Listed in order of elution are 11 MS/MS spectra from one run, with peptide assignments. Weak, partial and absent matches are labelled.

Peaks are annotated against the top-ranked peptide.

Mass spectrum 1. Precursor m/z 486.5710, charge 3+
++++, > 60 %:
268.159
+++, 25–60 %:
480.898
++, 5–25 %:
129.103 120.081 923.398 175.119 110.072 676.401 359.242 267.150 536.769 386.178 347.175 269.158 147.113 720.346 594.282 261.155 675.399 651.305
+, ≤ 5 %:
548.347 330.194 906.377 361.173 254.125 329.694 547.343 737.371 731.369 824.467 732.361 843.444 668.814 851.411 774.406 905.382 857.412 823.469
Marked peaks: 175.119 (y1), 268.159 (y4²⁺), 737.371 (y6), 536.769 (y9²⁺), 594.282 (y10²⁺), 386.178 (b3), 361.173 (b6²⁺), 923.398 (b8), 720.346 (y6-NH3), 254.125 (b2-NH3), 905.382 (b8-H2O), 906.377 (b8-NH3), 480.898 (p-NH3³⁺), 110.072 (immonium H), 120.081 (immonium F)
Peptide call: NRDTPHSDFRGR
ID confidence: fairly high

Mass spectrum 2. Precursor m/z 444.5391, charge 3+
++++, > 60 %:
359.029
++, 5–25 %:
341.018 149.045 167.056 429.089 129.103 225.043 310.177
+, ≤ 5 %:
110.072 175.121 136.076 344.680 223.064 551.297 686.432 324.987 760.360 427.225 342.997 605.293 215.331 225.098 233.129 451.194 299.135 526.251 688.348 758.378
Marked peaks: 310.177 (y2), 526.251 (y4), 760.360 (y6), 129.103 (y1-H2O), 110.072 (immonium H), 136.076 (immonium Y)
Peptide call: SPYSHPHTDYK
ID confidence: fairly high

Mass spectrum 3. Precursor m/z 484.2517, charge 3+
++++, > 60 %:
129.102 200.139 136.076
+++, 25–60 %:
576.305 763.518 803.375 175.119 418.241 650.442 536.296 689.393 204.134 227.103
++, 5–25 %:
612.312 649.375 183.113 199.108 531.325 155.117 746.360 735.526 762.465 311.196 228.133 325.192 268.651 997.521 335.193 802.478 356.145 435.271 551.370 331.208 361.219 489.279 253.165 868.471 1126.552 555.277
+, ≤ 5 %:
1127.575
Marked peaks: 335.193 (y3), 868.471 (y7), 997.521 (y8), 1126.552 (y9), 612.312 (y10²⁺), 228.133 (b2), 325.192 (b3), 129.102 (y1-H2O), 555.277 (y9-NH3²⁺), 200.139 (a2), 356.145 (internal-PEE), 136.076 (immonium Y)
Peptide call: NLPEEYELKSTK
ID confidence: fairly high
Further peaks fit a co-eluting peptide: LRHEILLSQSVR [z=3] - 175.119 (y1), 361.219 (y3), 489.279 (y4), 536.296 (b4), 649.375 (b5), 689.393 (y6), 762.465 (b6), 802.478 (y7)

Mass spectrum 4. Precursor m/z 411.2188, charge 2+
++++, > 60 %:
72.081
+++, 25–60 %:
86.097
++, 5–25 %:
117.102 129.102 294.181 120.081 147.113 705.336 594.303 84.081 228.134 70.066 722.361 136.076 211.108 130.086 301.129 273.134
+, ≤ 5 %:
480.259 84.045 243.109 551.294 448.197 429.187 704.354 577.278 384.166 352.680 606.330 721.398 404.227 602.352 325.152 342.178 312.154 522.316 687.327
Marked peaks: 147.113 (y1), 594.303 (y5), 722.361 (y6), 228.134 (b2), 129.102 (y1-H2O), 130.086 (y1-NH3), 577.278 (y5-NH3), 704.354 (y6-H2O), 705.336 (y6-NH3), 352.680 (y6-H2O²⁺), 211.108 (b2-NH3), 312.154 (b3-NH3), 448.197 (internal-TSRC), 72.081 (immonium V), 84.045 (immonium Q-NH3), 84.081 (immonium K-NH3)
Peptide call: VQTSRCK
ID confidence: fairly high

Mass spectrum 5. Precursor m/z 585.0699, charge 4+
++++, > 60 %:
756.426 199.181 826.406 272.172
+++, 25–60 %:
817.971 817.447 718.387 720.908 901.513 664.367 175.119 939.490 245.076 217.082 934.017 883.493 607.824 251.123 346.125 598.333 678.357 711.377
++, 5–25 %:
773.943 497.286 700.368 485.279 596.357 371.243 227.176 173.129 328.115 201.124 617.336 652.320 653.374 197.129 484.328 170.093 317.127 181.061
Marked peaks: 817.971 (y14²⁺), 883.493 (y15²⁺), 934.017 (y16²⁺), 227.176 (b2), 653.374 (y11-NH3²⁺), 773.943 (y13-NH3²⁺), 199.181 (a2), 328.115 (internal-DET-H2O), 346.125 (internal-DET)
Peptide call: IIDETMAQLQDLKNQHLAKK
ID confidence: low

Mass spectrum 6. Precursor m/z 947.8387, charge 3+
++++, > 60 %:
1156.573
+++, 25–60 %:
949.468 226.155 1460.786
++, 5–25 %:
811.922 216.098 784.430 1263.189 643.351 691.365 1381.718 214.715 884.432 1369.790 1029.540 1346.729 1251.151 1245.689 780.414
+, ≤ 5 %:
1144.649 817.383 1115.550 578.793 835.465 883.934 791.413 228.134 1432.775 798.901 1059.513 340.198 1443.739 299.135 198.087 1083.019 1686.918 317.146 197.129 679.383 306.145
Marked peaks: 1059.513 (y10), 1156.573 (y11), 578.793 (y11²⁺), 1381.718 (y13), 691.365 (y13²⁺), 798.901 (y15²⁺), 1029.540 (y20²⁺), 1263.189 (y24²⁺), 216.098 (b2), 317.146 (b3), 784.430 (b7), 1245.689 (b12), 1346.729 (b13), 1460.786 (b14), 884.432 (y8-NH3), 198.087 (b2-H2O), 299.135 (b3-H2O), 226.155 (internal-PK), 340.198 (internal-NPK)
Peptide call: NTTPLTRPPPGLTNPKPASPWSSTAPR
ID confidence: fairly high

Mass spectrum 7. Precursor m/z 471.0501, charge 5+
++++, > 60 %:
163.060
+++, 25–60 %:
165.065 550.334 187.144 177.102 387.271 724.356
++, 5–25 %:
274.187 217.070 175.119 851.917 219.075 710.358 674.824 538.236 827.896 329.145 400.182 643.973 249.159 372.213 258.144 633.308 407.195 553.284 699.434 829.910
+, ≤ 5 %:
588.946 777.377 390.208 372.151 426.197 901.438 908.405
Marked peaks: 175.119 (y1), 274.187 (y2), 387.271 (y3), 550.334 (y4), 908.405 (b8), 674.824 (b11²⁺), 724.356 (b12²⁺), 851.917 (b15²⁺), 258.144 (internal-TGV)
Peptide call: LSYTGRDDRHFVPTGVYIVR
ID confidence: fairly high

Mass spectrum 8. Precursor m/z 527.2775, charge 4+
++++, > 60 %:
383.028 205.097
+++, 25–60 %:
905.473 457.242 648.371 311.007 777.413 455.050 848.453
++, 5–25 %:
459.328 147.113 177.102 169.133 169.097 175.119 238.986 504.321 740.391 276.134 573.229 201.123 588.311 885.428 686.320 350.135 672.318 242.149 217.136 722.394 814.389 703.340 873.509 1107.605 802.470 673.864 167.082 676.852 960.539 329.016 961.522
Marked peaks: 147.113 (y1), 459.328 (y4), 802.470 (y7), 873.509 (y8), 960.539 (y9), 1107.605 (y10), 703.340 (b6), 573.229 (b5-NH3), 686.320 (b6-NH3), 814.389 (b7-NH3)
Peptide call: QMSKDIQPAFSADDIAKIK
ID confidence: fairly high

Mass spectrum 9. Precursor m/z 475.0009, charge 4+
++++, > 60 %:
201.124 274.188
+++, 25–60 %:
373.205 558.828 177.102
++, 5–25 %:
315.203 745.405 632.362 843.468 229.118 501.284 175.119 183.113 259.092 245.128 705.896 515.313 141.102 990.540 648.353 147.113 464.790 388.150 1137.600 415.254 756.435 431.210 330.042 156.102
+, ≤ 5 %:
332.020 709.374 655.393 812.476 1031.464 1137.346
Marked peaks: 175.119 (y1), 274.188 (y2), 415.254 (y7²⁺), 464.790 (y8²⁺), 515.313 (y9²⁺), 558.828 (y10²⁺), 632.362 (y11²⁺), 705.896 (y12²⁺), 229.118 (b2), 812.476 (y7-NH3), 201.124 (a2), 259.092 (internal-EE)
Peptide call: DLEEFFSTVGKVRDVR
ID confidence: high

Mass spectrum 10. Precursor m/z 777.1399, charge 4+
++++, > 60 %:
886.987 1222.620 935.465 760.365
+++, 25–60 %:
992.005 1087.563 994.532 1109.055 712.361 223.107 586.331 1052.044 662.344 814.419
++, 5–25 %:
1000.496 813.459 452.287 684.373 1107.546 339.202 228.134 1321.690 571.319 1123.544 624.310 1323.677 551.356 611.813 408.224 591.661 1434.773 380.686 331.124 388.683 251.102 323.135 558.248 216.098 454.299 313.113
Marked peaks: 388.683 (y6²⁺), 1123.544 (y9), 571.319 (b5), 684.373 (b12²⁺), 814.419 (b14²⁺), 935.465 (b16²⁺), 992.005 (b17²⁺), 1109.055 (b19²⁺), 712.361 (y6-CH4SO), 313.113 (internal-TDN-H2O), 331.124 (internal-TDN)
Peptide call: VRVTDNGLQRVEMENQIYAIPEDIM[Oxidation]R
ID confidence: fairly high
Further peaks fit a co-eluting peptide: GVADSGAPIQLVPFNREEFVGK [z=3] - 228.134 (b3), 558.248 (b7), 1222.620 (y10), 1321.690 (y11), 1434.773 (y12)

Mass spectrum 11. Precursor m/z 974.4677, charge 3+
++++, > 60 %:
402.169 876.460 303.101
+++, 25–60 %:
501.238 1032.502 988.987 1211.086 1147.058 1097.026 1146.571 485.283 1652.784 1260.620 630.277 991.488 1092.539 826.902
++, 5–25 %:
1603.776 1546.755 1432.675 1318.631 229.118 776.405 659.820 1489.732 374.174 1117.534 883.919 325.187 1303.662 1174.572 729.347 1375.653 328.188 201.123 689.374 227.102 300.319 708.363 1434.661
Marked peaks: 876.460 (y8), 991.488 (y9), 1092.539 (y10), 1318.631 (y12), 659.820 (y12²⁺), 1375.653 (y13), 1432.675 (y14), 1117.534 (y21²⁺), 1303.662 (b13), 1489.732 (b14), 1546.755 (b15), 1603.776 (b16)
Peptide call: SASESILGRDLSSWGGPETDPASTMTLR
ID confidence: fairly high

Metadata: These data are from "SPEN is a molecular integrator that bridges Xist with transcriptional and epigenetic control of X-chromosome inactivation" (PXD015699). The sample is from Mus musculus. Nuclear extracts from 50 million cells, sonication and Benzonase digestion, overnight GFP-trap magnetic agarose immunoprecipitation, five washes. Sample conditions: material: nuclear extract; extract: GFP-trap immunoprecipitate. Enzyme used for proteolysis: trypsin. The spectra come from Q Exactive HF-X, and fragmentation was by HCD.